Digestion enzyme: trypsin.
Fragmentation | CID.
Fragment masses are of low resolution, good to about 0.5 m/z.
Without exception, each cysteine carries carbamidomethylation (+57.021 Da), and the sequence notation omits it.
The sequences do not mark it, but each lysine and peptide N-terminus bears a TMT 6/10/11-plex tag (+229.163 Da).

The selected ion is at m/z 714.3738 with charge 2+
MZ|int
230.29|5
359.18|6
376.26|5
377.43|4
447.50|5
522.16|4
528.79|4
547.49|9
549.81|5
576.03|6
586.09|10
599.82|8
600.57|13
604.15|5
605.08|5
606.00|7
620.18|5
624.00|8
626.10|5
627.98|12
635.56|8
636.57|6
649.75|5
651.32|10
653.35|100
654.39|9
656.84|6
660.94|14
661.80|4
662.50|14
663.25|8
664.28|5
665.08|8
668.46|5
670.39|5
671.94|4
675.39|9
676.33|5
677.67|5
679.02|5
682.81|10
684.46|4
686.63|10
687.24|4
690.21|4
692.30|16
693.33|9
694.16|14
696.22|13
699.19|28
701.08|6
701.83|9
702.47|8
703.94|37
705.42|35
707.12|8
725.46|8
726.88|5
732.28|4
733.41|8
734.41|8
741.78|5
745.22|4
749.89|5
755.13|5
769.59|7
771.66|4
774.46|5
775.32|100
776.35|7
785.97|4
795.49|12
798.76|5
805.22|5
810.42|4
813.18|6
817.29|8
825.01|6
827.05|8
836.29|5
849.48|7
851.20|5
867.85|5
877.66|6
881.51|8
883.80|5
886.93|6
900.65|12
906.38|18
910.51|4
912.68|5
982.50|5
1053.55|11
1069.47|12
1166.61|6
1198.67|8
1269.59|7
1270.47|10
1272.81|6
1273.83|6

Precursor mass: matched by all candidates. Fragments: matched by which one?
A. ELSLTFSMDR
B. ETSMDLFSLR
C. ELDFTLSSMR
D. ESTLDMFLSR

Final answer: D, ESTLDMFLSR. Per candidate, the matched b and y ions number 3 for A, 8 for B, 4 for C and 11 for D.

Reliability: 99%
Assigned peaks:
- b1, 359.18
- y4, 522.16
- b3, 547.49
- y5, 653.35
- y5 isotope, 654.39
- parent-H2O++, 705.42
- b5, 775.32
- b5 isotope, 776.35
- y7, 881.51
- b6, 906.38
- y8, 982.50
- b7, 1053.55
- y9, 1069.47
- b8, 1166.61